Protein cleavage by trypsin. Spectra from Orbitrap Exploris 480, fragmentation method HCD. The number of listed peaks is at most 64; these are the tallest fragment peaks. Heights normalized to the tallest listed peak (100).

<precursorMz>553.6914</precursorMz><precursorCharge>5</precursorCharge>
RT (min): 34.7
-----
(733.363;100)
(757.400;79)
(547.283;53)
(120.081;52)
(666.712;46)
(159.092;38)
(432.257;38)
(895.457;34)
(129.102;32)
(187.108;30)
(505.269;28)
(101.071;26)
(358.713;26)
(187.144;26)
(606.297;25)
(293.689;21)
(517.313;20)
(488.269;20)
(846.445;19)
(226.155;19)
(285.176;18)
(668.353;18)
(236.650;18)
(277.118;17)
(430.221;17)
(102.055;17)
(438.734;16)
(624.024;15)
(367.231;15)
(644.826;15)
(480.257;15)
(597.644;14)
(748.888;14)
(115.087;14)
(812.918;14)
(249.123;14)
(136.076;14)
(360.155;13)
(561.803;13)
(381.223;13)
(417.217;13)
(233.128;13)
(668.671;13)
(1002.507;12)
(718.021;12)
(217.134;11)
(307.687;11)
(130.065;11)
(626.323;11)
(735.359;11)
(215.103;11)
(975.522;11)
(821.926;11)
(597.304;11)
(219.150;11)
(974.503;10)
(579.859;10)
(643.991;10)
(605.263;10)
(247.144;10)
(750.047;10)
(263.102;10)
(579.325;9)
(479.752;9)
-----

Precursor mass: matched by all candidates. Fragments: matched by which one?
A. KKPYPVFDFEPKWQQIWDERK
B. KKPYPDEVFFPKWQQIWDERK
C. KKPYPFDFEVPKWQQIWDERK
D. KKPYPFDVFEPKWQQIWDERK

Result: D, KKPYPFDVFEPKWQQIWDERK.

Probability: 99%
Peak labels:
101.071,immonium Q
102.055,immonium E
120.081,immonium F
129.102,b2^2
136.076,immonium Y
159.092,immonium W
187.108,internal DV-28
215.103,internal DV
219.150,internal VF-28
226.155,internal KP
247.144,internal VF
249.123,internal FE-28
263.102,internal FD
277.118,internal FE
307.687,b5^2
360.155,internal PFD
381.223,b6^2
430.221,y9^3
432.257,y3
438.734,b7^2
479.752,b8-17^2
488.269,b8^2
505.269,y11^3
517.313,b4
547.283,y4
561.803,b9^2
597.304,y13^3
597.644,b14^3
606.297,internal PFDVF
626.323,b10^2
644.826,y9^2
668.353,internal PKWQQ
668.671,y15^3
733.363,y5
748.888,y11-17^2
750.047,y17^3
757.400,y11^2
812.918,y12-18^2
821.926,y12^2
846.445,y6
895.457,y13^2
974.503,y7
975.522,b8
1002.507,y15^2